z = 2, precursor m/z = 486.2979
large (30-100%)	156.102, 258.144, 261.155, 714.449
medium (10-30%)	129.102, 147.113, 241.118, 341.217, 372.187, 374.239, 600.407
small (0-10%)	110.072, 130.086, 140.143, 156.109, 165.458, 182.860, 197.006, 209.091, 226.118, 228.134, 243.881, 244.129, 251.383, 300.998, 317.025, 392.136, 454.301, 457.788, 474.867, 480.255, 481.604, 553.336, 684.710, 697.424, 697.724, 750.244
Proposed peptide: GK(lac)NLLINK (90%)
Mods: lactylation on K2 | Elemental formula: C43H78N12O13 | Backbone bonds with an ion: 6 of 7 | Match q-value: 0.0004 | Precursor neutral mass: 970.581 Da | Residues the ladder does not order: none
Explained peaks: 129.102 = y1-H2O | 130.086 = y1-NH3 | 147.113 = y1 | 228.134 = int. NL | 241.118 = b2-NH3 | 244.129 = y2-NH3 | 258.144 = b2 | 261.155 = y2 | 341.217 = int. NLL | 372.187 = b3 | 374.239 = y3 | 454.301 = int. NLLI | 457.788 = y7^2 | 600.407 = y5 | 697.424 = y6-NH3 | 714.449 = y6

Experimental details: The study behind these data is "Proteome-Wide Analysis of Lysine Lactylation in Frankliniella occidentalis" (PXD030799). The material is from Frankliniella sp. BIOUG14947-G11. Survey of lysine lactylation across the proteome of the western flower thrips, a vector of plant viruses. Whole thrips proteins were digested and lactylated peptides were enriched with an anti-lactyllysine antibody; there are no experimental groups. The sample: material: whole insect; extract: anti-lactyllysine immunoaffinity enrichment. The peptides result from digestion with trypsin. Fragmentation by HCD; spectra measured on Q Exactive HF.